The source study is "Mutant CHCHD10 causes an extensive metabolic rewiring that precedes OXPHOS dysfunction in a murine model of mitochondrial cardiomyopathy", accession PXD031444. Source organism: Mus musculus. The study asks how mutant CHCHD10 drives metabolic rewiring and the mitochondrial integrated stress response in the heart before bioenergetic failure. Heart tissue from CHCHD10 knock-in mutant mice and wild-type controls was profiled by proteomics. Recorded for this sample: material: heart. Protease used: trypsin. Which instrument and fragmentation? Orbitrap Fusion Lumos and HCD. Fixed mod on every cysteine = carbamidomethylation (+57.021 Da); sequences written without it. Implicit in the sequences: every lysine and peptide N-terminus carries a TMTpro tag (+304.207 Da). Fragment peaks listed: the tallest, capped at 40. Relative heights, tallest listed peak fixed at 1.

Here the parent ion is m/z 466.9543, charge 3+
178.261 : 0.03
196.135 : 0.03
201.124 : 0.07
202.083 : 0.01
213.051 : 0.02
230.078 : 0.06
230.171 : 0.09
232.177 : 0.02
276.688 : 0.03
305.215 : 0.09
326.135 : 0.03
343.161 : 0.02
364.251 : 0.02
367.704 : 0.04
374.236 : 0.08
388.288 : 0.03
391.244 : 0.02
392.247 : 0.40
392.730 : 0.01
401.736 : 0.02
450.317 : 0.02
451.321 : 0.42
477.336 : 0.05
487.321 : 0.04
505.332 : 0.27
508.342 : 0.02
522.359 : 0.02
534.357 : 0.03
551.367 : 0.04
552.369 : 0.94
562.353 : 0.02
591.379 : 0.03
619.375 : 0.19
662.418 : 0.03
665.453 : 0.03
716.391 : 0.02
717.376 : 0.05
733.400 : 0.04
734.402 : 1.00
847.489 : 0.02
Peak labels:
451.321  y_1
552.369  y_2
276.688  y_2 2+
665.453  y_3
392.247  b_1
505.332  b_2
619.375  b_3
734.402  b_4
847.489  b_5
534.357  y_2-H2O
487.321  b_2-H2O
716.391  b_4-H2O
717.376  b_4-NH3
364.251  a_1
477.336  a_2
591.379  a_3
202.083  internal-ND-CO
230.078  internal-ND
343.161  internal-LND
305.215  whole tag
Matches:
  SLNDITK: confident, 99%
PTMs: only the fixed ones | Molecular formula: C49[13C]14H109N11[15N]4O19 | Monoisotopic mass: 1397.8375 Da | Precursor mass error: +2.5 ppm | Taxon: Mus musculus